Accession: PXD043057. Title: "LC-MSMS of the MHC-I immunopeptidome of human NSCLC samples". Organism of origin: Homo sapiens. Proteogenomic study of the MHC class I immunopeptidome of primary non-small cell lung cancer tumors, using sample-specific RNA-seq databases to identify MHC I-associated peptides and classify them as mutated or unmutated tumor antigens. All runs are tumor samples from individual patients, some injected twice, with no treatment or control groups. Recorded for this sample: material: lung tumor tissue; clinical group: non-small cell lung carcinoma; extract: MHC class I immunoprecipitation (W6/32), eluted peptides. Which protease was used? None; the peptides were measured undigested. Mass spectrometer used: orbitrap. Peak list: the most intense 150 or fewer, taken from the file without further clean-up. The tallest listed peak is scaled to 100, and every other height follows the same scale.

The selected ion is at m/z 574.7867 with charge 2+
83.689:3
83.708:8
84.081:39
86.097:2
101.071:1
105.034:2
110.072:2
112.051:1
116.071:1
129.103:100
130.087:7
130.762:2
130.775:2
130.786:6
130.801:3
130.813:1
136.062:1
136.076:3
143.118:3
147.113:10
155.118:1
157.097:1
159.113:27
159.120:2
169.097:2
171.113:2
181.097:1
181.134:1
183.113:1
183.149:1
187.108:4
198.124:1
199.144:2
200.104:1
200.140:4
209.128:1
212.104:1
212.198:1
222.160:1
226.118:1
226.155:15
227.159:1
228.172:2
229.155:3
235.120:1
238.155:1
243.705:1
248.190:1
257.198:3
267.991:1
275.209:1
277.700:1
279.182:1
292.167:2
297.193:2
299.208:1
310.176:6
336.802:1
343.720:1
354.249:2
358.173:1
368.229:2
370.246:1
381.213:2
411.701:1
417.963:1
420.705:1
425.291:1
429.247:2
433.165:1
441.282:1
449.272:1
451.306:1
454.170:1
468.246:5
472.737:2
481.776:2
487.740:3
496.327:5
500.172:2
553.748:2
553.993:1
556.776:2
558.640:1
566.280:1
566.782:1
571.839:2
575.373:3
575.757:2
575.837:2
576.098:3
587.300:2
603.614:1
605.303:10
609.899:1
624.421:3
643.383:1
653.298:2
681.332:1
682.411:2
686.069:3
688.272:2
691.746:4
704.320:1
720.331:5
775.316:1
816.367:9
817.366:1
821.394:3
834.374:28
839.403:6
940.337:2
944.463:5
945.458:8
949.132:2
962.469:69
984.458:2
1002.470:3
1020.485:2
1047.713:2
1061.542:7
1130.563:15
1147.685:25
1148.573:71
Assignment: SVKNDHSAYK
Est. probability: 0.99
Mods: none
Chemical formula: C49H77N15O17
Calculated monoisotopic mass: 1147.5622 Da
Precursor error: -2.9 ppm
Cleavages seen: 9 of 9
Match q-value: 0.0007
Stretches of unproven order: none
Peak assignments: 147.113 y1, 310.176 y2, 381.213 y3, 468.246 y4, 605.303 y5, 720.331 y6, 834.374 y7, 962.469 y8, 1061.542 y9, 187.108 b2, 429.247 b4, 681.332 b6, 839.403 b8, 1002.470 b9, 129.103 y1-H2O, 130.087 y1-NH3, 292.167 y2-H2O, 587.300 y5-H2O, 816.367 y7-H2O, 944.463 y8-H2O, 472.737 y8-H2O++, 169.097 b2-H2O, 297.193 b3-H2O, 821.394 b8-H2O, 984.458 b9-H2O, 159.113 a2, 566.280 parent-NH3++, 1148.573 parent, 358.173 internal KND, 454.170 internal NDHS, 84.081 immonium K-NH3, 110.072 immonium H, 136.076 immonium Y, 817.366 y7-H2O iso1